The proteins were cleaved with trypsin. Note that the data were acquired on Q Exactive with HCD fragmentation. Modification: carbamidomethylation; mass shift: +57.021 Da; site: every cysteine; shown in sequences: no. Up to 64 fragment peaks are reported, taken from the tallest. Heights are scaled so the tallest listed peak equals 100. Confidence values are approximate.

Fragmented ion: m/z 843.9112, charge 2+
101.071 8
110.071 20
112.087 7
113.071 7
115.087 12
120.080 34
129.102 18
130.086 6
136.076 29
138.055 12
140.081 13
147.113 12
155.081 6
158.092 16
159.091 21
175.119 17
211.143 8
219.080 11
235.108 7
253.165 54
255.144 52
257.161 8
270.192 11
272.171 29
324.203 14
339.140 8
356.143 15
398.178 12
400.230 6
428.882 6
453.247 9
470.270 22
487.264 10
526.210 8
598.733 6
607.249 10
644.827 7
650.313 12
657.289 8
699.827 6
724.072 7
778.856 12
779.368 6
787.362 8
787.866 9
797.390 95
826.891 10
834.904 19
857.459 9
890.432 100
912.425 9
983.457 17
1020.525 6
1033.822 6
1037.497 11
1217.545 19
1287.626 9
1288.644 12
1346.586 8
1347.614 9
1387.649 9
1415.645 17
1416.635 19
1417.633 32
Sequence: IRAESFADFYSQPR 99%
Modifications: none
Calculated monoisotopic mass: 1685.8162 Da
Explained intensity: 68%
Bonds covered: 12 of 13
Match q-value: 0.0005
Residues whose order the peaks leave open: S5-F6
Assignments:
101.071 8 immonium Q
110.071 20 ?
112.087 7 immonium R-NH3
113.071 7 ?
115.087 12 ?
120.080 34 immonium F
129.102 18 ?
130.086 6 ?
136.076 29 immonium Y
138.055 12 ?
140.081 13 ?
147.113 12 ?
155.081 6 ?
158.092 16 y1-NH3
159.091 21 ?
175.119 17 y1
211.143 8 ?
219.080 11 ?
235.108 7 int(SF)
253.165 54 b2-NH3
255.144 52 y2-NH3
257.161 8 ?
270.192 11 b2
272.171 29 y2
324.203 14 b3-NH3
339.140 8 ?
356.143 15 ?
398.178 12 ?
400.230 6 y3
428.882 6 ?
453.247 9 b4-NH3
470.270 22 b4
487.264 10 y4
526.210 8 ?
598.733 6 ?
607.249 10 ?
644.827 7 ?
650.313 12 y5
657.289 8 ?
699.827 6 b12-NH3++
724.072 7 ?
778.856 12 y13-NH3++
779.368 6 y6-H2O
787.362 8 y13++
787.866 9 y13++ isotope
797.390 95 y6
826.891 10 ?
834.904 19 parent-H2O++
857.459 9 ?
890.432 100 b8
912.425 9 y7
983.457 17 y8
1020.525 6 ?
1033.822 6 ?
1037.497 11 b9
1217.545 19 y10
1287.626 9 ?
1288.644 12 ?
1346.586 8 y11
1347.614 9 ?
1387.649 9 ?
1415.645 17 b12
1416.635 19 ?
1417.633 32 y12